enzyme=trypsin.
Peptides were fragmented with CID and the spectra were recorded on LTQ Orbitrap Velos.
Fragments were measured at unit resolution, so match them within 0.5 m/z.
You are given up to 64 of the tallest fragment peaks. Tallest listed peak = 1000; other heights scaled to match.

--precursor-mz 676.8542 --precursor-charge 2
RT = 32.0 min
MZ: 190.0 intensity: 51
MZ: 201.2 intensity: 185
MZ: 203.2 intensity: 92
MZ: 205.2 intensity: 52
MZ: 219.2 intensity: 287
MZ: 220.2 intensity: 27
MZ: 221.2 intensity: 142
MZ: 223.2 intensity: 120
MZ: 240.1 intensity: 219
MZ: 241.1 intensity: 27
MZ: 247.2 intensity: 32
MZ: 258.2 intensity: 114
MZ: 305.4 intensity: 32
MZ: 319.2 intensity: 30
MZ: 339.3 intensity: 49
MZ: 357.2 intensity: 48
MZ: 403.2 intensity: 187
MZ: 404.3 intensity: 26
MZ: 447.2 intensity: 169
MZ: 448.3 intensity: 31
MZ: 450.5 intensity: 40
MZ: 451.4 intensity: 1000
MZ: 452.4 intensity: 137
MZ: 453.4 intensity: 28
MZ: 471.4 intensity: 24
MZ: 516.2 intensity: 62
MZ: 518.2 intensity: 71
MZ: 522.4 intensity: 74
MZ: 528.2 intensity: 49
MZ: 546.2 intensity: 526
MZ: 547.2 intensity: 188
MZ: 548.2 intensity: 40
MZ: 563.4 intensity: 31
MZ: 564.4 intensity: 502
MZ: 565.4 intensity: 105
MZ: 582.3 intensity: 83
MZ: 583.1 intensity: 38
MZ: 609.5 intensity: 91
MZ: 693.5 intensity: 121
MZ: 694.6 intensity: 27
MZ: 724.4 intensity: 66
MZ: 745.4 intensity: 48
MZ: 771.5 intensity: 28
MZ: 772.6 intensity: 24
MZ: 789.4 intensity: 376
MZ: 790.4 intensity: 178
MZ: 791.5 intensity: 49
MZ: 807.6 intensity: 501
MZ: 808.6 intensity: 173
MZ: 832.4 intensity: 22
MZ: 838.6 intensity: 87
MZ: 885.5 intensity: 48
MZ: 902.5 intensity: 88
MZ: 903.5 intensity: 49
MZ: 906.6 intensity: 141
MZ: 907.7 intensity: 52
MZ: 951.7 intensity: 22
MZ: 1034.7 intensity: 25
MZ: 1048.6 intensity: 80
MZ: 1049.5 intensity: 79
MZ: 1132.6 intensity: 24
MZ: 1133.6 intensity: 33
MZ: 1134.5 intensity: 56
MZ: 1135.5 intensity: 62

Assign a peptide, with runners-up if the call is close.
- [Acetyl]-M[Oxidation]EQVNELK[iTRAQ8plex] [very high]

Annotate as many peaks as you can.
451.4 = y1, 564.4 = y2, 693.5 = y3, 807.6 = y4, 906.6 = y5, 1034.7 = y6, 582.3 = y7^2+, 190.0 = b1, 319.2 = b2, 447.2 = b3, 546.2 = b4, 789.4 = b6, 902.5 = b7, 528.2 = b4-18, 771.5 = b6-18, 885.5 = b7-17, 448.3 = b3 iso1, 452.4 = y1 iso1, 547.2 = b4 iso1, 565.4 = y2 iso1, 694.6 = y3 iso1, 790.4 = b6 iso1, 808.6 = y4 iso1, 903.5 = b7 iso1, 907.7 = y5 iso1

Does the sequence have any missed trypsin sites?
Count: 0.